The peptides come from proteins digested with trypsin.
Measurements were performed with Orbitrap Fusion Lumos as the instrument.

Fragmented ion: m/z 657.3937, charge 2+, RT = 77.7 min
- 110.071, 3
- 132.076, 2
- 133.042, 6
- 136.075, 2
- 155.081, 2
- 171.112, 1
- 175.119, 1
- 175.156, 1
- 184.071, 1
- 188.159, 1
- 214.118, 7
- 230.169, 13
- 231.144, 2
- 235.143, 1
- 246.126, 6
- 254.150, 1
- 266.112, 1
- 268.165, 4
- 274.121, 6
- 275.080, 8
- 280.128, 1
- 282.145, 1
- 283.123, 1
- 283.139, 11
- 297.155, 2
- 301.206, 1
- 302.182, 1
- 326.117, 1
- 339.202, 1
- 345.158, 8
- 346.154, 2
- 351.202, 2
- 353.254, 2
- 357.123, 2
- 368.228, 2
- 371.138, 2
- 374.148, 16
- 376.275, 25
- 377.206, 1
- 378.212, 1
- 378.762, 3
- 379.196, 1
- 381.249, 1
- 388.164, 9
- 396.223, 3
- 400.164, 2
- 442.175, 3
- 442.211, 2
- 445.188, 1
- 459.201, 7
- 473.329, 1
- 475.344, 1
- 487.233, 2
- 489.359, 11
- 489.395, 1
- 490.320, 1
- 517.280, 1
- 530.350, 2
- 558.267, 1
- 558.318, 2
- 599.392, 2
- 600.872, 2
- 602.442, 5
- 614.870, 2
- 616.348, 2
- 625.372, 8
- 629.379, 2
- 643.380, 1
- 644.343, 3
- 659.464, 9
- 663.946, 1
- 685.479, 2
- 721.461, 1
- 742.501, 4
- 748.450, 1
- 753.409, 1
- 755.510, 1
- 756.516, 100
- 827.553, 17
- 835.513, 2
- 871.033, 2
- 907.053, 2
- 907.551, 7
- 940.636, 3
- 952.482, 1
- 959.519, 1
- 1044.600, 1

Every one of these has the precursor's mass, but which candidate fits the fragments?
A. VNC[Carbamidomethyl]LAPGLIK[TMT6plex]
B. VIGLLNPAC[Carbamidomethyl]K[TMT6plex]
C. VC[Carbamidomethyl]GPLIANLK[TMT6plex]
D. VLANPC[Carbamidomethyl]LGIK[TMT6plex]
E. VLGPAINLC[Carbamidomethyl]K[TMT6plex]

VNC[Carbamidomethyl]LAPGLIK[TMT6plex], choice A. How many b and y ions does each candidate match? 12 for A, 2 for B, 2 for C, 3 for D and 2 for E.

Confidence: 0.99
Assigned peaks:
133.042 → imm. C(cam)
155.081 → int PG
171.112 → int GL
214.118 → b2
230.169 → tag ion
246.126 → int C[Carbamidomethyl]L-CO
268.165 → int PGL
274.121 → int C[Carbamidomethyl]L
275.080 → int NC[Carbamidomethyl]
339.202 → int LAPG
345.158 → int C[Carbamidomethyl]LA
346.154 → a3
357.123 → b3-NH3
374.148 → b3
376.275 → y1
378.762 → y5++
381.249 → int PGLI
388.164 → int NC[Carbamidomethyl]L
442.211 → int C[Carbamidomethyl]LAP
459.201 → int NC[Carbamidomethyl]LA
487.233 → b4
489.359 → y2
558.267 → b5
602.442 → y3
659.464 → y4
756.516 → y5
827.553 → y6
940.636 → y7